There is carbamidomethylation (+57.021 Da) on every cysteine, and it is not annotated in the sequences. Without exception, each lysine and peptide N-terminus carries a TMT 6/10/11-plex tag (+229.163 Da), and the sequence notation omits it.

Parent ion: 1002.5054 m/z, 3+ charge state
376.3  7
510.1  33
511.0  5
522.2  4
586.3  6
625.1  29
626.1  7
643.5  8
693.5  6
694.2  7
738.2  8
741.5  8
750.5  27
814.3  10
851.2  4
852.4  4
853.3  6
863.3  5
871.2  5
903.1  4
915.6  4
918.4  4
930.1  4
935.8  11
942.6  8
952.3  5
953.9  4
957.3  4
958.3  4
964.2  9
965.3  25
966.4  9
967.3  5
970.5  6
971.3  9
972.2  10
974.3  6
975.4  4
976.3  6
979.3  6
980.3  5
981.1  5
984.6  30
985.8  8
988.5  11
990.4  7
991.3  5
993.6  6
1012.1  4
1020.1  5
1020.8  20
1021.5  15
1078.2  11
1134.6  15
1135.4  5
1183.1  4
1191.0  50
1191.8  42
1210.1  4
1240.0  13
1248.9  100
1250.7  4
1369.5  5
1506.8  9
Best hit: REDAITQQNTIQNEAVNLLDPGSSY (99%)
PTMs: only the fixed ones
Molecular formula: C124[13C]4H206N35[15N]O47
Error: +0.1 ppm
Explained intensity: 56%
Cleavages seen: 11 of 24
Species: Homo sapiens
Neutral mass: 3004.494 Da
Cleavage: one end was not made by the enzyme
Residues the ladder does not order: R1-Q7, T10-I11, Q12-E14, P21-Y25
Labelled peaks:
1248.9 b20 2+
1191.0 b19 2+
510.1 y5
625.1 y6
750.5 b11 2+
965.3 y9
1020.8 b16 2+
1134.6 b18 2+
1240.0 b20-NH3 2+ or b20-H2O 2+
935.8 b14 2+
1078.2 b17 2+
814.3 b5 or b12 2+
971.3 b15 2+
966.4 y9 M+1
643.5 b9 2+
738.2 y7
626.1 y6 M+1
586.3 b8 2+
511.0 y5 M+1
851.2 y8
522.2 b7 2+

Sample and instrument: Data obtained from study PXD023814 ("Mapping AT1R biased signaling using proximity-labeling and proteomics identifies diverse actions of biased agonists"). This one is from Homo sapiens. Conditions of this sample: material: cells (streptavidin-enriched proximity-labeled proteins); genotype: doxycycline-inducible AT1R-APEX overexpression; extract: biotin-streptavidin enrichment; method: TMT multiplexed labeling, Orbitrap. enzyme=trypsin. Fragmentation = CID. Expect fragment mass errors of up to 0.5 m/z.